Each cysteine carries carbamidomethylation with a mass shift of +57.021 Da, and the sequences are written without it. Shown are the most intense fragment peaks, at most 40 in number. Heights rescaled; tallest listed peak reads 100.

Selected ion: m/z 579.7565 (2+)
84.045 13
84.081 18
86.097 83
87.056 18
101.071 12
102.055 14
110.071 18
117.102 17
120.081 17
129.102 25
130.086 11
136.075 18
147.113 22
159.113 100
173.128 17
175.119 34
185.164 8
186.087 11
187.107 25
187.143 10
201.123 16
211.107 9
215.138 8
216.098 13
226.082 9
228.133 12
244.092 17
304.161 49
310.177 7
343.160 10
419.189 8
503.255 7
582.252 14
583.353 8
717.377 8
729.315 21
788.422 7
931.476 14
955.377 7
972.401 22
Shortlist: {"SVNEFYDER": 0.99}
Modifications: none; Cleavages seen: 6 of 8; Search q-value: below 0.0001; Protein: MGS-like domain-containing protein (PANT1444_LOCUS1874, A0A7S0DZE2); Residues: 191-199; Species: Phaeocystis antarctica; Neutral mass: 1157.498 Da
Fragment assignments:
175.12  y1
304.16  y2
419.19  y3
582.25  y4
729.32  y5
972.40  y7
187.11  b2
955.38  y7-NH3
159.11  a2
216.10  int. NE-CO
226.08  int. NE-H2O
244.09  int. NE
343.16  int. VNE
84.05  immonium E-H2O
87.06  immonium N
102.06  immonium E
120.08  immonium F
136.08  immonium Y

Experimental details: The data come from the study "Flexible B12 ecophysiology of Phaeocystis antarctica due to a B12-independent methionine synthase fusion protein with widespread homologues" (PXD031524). Sample from Phaeocystis antarctica. The digesting enzyme was trypsin. Data acquired on Q Exactive.